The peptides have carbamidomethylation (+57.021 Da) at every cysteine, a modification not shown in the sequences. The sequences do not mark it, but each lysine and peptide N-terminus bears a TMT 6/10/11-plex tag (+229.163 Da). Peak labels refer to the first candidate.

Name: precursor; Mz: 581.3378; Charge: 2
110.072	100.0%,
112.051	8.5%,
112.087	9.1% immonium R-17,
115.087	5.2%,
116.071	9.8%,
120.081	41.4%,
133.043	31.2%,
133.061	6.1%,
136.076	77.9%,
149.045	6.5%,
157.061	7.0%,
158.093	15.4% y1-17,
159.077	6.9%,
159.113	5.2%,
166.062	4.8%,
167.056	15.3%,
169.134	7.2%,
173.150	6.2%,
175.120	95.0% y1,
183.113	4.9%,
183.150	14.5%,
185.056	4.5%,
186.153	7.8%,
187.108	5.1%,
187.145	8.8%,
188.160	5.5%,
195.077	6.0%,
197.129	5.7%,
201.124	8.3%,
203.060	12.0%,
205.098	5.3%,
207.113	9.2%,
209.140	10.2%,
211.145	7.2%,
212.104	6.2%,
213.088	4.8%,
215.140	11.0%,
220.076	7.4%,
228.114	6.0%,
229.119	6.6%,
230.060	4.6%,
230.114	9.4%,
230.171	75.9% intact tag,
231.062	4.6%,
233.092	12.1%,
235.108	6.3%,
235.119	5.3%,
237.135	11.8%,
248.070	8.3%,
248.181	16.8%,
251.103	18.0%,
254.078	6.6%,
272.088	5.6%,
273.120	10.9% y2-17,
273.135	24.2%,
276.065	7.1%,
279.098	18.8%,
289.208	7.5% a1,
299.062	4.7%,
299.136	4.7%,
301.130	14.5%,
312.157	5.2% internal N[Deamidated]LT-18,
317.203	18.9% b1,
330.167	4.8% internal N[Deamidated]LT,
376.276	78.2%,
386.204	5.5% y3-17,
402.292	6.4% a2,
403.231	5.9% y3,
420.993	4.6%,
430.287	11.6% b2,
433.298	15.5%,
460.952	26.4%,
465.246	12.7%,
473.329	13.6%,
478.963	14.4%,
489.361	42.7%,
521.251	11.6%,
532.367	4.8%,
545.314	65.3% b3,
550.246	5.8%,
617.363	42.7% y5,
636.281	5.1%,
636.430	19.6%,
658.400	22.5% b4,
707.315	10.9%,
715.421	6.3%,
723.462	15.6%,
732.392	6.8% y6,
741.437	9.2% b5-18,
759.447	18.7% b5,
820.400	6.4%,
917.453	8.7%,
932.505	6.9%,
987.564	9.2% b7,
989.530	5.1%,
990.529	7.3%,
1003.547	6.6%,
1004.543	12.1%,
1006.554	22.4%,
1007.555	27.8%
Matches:
- SIN[Deamidated]LTLDR, very strong
Modified residues: deamidation on N3 | Formula: C47[13C]4H89N12[15N]O17 | Monoisotopic mass: 1160.6604 Da | Mass error: +0.6 ppm | Explained intensity: 29% | Protein match: Contactin-associated protein-like 2 (Cntnap2, Q9CPW0) | Position in protein: 287-294 | Protein's organism: Mus musculus | Precursor neutral mass: 1160.661 Da | Stretches of unproven order: L6-D7

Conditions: Sample species: Mus musculus. Islet proteins digested, TMT labeled, sequential TiO2 enrichment of phosphopeptides and formerly sialylated N-linked glycopeptides; LC-MS/MS on Orbitrap Fusion Lumos and Q Exactive HF. Experimental condition: strain: C57BL/6J; material: pancreatic islets.